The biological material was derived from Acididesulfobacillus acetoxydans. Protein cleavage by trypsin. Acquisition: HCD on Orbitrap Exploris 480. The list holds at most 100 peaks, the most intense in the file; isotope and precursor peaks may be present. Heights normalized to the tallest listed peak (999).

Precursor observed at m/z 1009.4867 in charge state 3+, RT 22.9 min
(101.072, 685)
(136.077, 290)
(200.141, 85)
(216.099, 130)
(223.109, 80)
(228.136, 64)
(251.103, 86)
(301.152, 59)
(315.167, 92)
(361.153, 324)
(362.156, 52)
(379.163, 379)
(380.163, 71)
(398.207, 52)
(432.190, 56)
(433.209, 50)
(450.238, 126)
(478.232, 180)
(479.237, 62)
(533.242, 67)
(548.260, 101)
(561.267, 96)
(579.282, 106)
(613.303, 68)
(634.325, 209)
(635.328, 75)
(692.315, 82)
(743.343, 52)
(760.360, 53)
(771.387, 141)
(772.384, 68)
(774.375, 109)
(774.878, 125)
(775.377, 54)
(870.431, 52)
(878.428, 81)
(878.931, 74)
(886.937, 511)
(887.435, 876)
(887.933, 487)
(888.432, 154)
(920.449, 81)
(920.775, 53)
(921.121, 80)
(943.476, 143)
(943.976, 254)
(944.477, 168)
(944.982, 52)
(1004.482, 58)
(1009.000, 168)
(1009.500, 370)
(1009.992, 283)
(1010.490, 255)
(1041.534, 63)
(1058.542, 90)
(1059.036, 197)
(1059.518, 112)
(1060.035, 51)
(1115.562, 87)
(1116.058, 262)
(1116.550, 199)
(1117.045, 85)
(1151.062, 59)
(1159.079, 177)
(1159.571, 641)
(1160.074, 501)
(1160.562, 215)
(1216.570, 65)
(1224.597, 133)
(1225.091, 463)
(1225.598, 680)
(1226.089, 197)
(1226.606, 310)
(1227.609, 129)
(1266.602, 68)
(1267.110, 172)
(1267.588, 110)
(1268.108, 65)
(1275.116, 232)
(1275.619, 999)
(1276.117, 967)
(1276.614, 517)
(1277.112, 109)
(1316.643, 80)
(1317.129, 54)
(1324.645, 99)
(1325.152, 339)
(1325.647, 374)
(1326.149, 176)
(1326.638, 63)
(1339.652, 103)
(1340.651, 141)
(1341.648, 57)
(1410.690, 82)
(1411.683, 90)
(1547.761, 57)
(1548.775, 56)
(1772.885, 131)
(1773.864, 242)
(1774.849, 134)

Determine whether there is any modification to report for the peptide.
No reportable modification.

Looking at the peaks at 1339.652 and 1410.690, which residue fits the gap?
Gap: 71.038 | Match: alanine (A) | Residue mass: 71.037

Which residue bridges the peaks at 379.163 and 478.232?
Peak-to-peak difference 99.069; matches valine (V), residue mass 99.068.

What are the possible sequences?
YSQVTMSNVMLPQHANPSGNVHGGEIMK
ID confidence: 0.99
Lower-ranked matches: none found

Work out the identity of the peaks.
887.435 y(17)++ isotope; 101.072 imm. Q; 886.937 y(17)++; 887.933 y(17)++ 2nd isotope; 379.163 b(3); 361.153 b(3)-H2O; 136.077 imm. Y; 943.976 y(18)++ isotope; 1275.116 y(24)++; 634.325 y(6); 1059.036 y(20)++ isotope; 478.232 b(4); 1159.079 y(22)++; 1267.110 y(24)-NH3++ isotope; 944.477 y(18)++ 2nd isotope; 888.432 y(17)++ 3rd isotope; 943.476 y(18)++; 771.387 y(7); 1340.651 y(13) isotope; 1224.597 y(23)++; 1772.885 y(17); 450.238 a(4); 774.878 y(15)++ isotope; 774.375 y(15)++; 579.282 b(5); 1339.652 y(13); 548.260 int. PQHAN; 1324.645 y(25)++; 561.267 b(5)-H2O; 315.167 int. SQV; 1411.683 y(14) isotope; 1058.542 y(20)++; 1115.562 y(21)++; 251.103 b(2); 1410.690 y(14); 692.315 b(6)-H2O; 878.428 y(17)-NH3++; 223.109 a(2); 635.328 y(6) isotope; 878.931 y(17)-NH3++ isotope; 380.163 b(3) isotope; 772.384 y(7) isotope; 1266.602 y(24)-NH3++; 613.303 y(12)++; 1216.570 b(23)-H2O++; 1041.534 y(10); 479.237 b(4) isotope; 301.152 int. SNV; 1547.761 y(15); 1341.648 y(13) 2nd isotope; 1548.775 y(15) isotope; 775.377 y(15)++ 2nd isotope; 362.156 b(3)-H2O isotope; 944.982 y(18)++ 3rd isotope